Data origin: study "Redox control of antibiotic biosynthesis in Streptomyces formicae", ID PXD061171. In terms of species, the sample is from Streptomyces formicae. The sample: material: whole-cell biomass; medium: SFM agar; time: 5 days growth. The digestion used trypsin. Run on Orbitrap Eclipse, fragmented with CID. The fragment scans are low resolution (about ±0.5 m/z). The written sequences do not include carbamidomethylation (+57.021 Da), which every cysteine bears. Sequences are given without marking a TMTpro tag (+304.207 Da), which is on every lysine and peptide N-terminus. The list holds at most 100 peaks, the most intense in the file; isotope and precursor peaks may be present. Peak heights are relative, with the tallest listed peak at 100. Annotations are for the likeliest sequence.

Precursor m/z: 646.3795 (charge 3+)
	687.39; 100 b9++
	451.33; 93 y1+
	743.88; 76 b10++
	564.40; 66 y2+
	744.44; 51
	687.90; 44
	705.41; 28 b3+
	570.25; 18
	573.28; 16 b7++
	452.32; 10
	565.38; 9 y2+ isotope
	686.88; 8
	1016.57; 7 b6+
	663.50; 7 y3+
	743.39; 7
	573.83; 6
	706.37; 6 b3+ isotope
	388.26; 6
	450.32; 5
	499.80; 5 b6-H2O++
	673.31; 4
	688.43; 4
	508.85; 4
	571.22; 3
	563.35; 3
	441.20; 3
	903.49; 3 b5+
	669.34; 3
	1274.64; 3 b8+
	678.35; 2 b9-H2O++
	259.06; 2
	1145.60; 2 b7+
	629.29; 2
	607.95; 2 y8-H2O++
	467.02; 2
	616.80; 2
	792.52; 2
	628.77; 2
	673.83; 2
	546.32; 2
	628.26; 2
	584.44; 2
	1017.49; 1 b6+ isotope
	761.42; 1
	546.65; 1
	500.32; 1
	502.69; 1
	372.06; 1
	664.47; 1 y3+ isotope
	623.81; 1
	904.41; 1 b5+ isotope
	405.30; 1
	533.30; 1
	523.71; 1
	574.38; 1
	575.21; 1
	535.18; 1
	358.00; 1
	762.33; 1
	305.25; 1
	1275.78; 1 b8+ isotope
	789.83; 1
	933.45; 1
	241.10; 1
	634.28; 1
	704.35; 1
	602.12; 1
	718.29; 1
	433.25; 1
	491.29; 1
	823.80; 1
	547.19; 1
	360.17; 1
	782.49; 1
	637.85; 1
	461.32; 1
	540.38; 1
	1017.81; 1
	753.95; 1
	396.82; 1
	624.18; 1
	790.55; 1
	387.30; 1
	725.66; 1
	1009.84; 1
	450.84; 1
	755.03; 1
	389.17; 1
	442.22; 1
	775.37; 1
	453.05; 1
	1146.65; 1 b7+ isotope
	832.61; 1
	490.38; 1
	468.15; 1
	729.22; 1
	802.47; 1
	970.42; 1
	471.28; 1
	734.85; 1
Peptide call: WDVPTLEEVLK, 99%
Formula: C78[13C]14H147N15[15N]4O25
Precursor mass error: +0.0 ppm
Backbone bonds with an ion: 7 of 10
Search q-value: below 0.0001
Source protein: glycerophosphodiester phosphodiesterase (KY5_1352c, A0A291Q3N0)
Taxon: Streptomyces formicae